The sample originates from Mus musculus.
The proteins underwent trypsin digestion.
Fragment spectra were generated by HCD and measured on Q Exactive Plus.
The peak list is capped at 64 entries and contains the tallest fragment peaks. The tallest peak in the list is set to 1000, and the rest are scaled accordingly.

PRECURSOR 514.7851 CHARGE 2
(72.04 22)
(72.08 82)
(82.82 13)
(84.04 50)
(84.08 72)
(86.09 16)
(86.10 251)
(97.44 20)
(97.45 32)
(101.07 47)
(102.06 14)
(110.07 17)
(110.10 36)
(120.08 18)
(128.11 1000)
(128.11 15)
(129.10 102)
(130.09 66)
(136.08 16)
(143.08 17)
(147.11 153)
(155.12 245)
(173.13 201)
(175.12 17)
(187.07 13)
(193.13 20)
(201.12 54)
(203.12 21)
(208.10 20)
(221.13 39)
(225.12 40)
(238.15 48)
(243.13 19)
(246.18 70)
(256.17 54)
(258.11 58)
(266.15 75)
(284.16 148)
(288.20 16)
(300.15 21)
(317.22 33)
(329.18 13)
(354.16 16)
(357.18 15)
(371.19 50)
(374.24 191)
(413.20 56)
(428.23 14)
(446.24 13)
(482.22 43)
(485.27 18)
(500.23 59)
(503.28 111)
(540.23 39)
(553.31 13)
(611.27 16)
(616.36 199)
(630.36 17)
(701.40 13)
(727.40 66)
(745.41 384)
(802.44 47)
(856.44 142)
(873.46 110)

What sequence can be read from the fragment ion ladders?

Precursor neutral mass is 1027.556 Da (m/z 514.7851, charge state 2+).

y fragments, read from the C-terminus, starting with one water and one proton (19.018):
y1 147.11: +128.09 = K
y2 246.18: +99.07 = V
y3 317.22: +71.04 = A
y4 374.24: +57.02 = G
y5 503.28: +129.04 = E
y6 616.36: +113.08 = L/I
y7 745.41: +129.05 = E
y8 873.46: +128.05 = Q
From the final y ion to the whole peptide (MH+): 155.10 = L/I with the terminal +42.01

Take a proton (1.007) as the start and read the b series from the N-terminus:
b ion 284.16: +283.15 = a gap, left open
b ion 413.20: +129.04 = E

[Acetyl]-LQELEGAVK is the matched peptide, and its calculated mass is 1027.555 Da. Note that the steps do not separate L from I.

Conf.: 85%
Fragment assignments: imm(V) = 72.08, imm(E-H2O) = 84.04, imm(K-NH3) = 84.08, imm(L/I) = 86.10, imm(Q) = 101.07, imm(E) = 102.06, a1 = 128.11, y1-H2O = 129.10, y1-NH3 = 130.09, y1 = 147.11, internal-EG = 187.07, internal-EL-H2O = 225.12, internal-EL = 243.13, y2 = 246.18, a2 = 256.17, internal-QE = 258.11, b2-H2O = 266.15, b2 = 284.16, internal-LEG = 300.15, y3 = 317.22, internal-EGAV = 357.18, internal-QEL = 371.19, y4 = 374.24, b3 = 413.20, y8-H2O^2+ = 428.23, y5-H2O = 485.27, internal-QELE = 500.23, y5 = 503.28, y6 = 616.36, y7-H2O = 727.40, y7 = 745.41, y8-NH3 = 856.44, y8 = 873.46